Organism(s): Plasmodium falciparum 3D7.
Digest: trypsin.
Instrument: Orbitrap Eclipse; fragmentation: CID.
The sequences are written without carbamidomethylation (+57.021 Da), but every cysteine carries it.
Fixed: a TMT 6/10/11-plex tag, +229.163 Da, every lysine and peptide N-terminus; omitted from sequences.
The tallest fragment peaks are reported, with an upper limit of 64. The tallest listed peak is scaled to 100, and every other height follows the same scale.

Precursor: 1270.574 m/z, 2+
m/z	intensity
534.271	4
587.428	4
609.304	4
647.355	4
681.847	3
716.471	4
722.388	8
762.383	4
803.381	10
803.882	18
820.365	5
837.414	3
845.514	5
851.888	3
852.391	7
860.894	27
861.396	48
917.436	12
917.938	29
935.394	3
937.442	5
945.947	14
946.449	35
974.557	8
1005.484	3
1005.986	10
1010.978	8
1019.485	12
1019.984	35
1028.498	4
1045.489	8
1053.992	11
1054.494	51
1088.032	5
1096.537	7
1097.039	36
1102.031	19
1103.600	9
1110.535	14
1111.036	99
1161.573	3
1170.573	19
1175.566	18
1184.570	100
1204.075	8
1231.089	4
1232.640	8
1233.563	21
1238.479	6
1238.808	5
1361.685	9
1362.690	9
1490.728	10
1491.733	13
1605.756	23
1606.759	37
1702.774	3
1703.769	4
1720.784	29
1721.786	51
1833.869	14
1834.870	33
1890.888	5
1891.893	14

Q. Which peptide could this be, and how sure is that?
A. KEEEEEEEDDLGFS[Phospho]LFG, probability 0.99

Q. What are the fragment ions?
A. 1721.79: b10 iso1; 861.40: b10++ iso1; 1606.76: b9 iso1; 1720.78: b10; 860.89: b10++; 1605.76: b9; 803.88: b9++ iso1; 1110.54: b15-H3PO4++; 1833.87: b11; 945.95: b12++; 1491.73: b8 iso1; 917.44: b11++; 1019.49: b13++; 1053.99: b14-H3PO4++; 803.38: b9++; 1490.73: b8; 1362.69: b7 iso1; 1103.60: b5; 1361.69: b7; 1232.64: b6; 974.56: b4; 722.39: y7-H3PO4; 937.44: b12-NH3++; 1890.89: b12; 845.51: b3; 820.37: y7; 716.47: b2; 587.43: b1; 609.30: y6-H3PO4; 1703.77: b10-NH3; 935.39: y8; 837.41: y8-H3PO4; 851.89: b10-H2O++; 1702.77: b10-H2O

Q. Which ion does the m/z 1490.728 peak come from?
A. The peak at m/z 1490.728 belongs to b8, i.e. the first 8 residues (KEEEEEEE), charge 1+.

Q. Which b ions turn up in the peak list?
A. b1, b2, b3, b4, b5, b6, b7, b8, b9, b10, b11, b12 and b13.

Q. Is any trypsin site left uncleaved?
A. 1 found, after K1.

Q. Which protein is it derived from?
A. Large ribosomal subunit protein P2 (MAL3P3.19, O00806), residues 96 to 112.